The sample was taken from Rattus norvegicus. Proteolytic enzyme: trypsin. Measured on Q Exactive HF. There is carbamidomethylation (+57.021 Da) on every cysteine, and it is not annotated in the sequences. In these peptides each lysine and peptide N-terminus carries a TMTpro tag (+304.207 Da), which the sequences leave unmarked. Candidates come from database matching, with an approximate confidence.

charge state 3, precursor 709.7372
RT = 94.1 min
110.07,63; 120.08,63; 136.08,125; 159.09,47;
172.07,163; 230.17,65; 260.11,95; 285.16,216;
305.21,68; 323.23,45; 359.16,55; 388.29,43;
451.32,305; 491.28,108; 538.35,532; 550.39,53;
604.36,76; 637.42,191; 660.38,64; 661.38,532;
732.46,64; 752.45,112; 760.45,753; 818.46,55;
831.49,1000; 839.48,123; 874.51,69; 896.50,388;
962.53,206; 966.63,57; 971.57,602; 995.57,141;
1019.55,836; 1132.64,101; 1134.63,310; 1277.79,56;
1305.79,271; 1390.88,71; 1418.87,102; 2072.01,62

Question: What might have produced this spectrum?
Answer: ADIGVAMGIVGSDVSK (99%)

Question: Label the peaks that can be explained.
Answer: 451.32 (y1), 538.35 (y2), 637.42 (y3), 752.45 (y4), 839.48 (y5), 896.50 (y6), 995.57 (y7), 491.28 (b2), 604.36 (b3), 661.38 (b4), 760.45 (b5), 831.49 (b6), 962.53 (b7), 1019.55 (b8), 1132.64 (b9), 732.46 (a5), 260.11 (internal AMG), 359.16 (internal VGSD), 305.21 (whole tag)

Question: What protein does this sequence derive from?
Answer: Sodium/potassium-transporting ATPase subunit alpha-1 (Atp1a1, P06685), residues 728 to 743.

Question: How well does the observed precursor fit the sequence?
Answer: The theoretical m/z is 709.7374, which gives an error of -0.2 ppm.